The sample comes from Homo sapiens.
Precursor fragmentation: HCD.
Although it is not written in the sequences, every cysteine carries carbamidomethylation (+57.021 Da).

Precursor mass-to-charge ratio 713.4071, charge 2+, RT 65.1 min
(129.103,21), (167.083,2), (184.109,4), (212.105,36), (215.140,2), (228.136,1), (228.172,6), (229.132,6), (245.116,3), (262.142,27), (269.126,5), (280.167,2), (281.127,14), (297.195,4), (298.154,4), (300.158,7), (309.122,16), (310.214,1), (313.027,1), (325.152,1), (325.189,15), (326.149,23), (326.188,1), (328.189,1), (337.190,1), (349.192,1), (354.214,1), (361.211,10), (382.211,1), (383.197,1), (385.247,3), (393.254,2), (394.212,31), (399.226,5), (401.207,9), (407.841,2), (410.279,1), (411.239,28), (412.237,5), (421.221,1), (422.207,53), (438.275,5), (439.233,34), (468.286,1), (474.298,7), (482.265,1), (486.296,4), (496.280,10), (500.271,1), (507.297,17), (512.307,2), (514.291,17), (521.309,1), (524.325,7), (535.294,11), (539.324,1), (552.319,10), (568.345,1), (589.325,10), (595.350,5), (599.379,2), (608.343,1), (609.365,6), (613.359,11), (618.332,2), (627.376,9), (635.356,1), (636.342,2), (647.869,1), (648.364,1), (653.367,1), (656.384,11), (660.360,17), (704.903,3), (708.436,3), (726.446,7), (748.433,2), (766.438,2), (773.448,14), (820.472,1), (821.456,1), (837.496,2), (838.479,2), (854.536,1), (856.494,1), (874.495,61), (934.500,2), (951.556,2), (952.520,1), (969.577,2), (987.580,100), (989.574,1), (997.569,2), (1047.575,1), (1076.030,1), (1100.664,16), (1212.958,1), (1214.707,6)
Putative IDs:
1) GGPNIITLADIVKD (secure, 99%)
Modifications: none
Molecular formula: C63H108N16O21
Precursor error: +8.5 ppm
Matched intensity: 72%
Cleavages seen: 11 of 13
Precursor neutral mass: 1424.800 Da
Annotated peaks:
184.11 a3
212.11 b3
215.14 int. IT
228.14 int. NI
228.17 int. VK
245.12 y2-NH3
262.14 y2
269.13 int. GPN
298.15 a4
300.16 int. LAD
309.12 b4-NH3
325.19 int. PNI
326.15 b4
328.19 int. DIV
361.21 y3
382.21 int. GPNI
399.23 int. ADIV
401.21 int. TLAD
411.24 a5
421.22 b5-H2O
422.21 b5-NH3
438.28 int. PNII
439.23 b5
474.30 y4
524.33 a6
535.29 b6-NH3
539.32 int. PNIIT
552.32 b6
589.33 y5
635.36 b7-H2O
636.34 b7-NH3
647.87 y12-NH3++
653.37 b7
656.38 y12++
660.36 y6
773.45 y7
837.50 b9
874.50 y8
934.50 b10-H2O
952.52 b10
969.58 y9-H2O
987.58 y9
1100.66 y10
1214.71 y11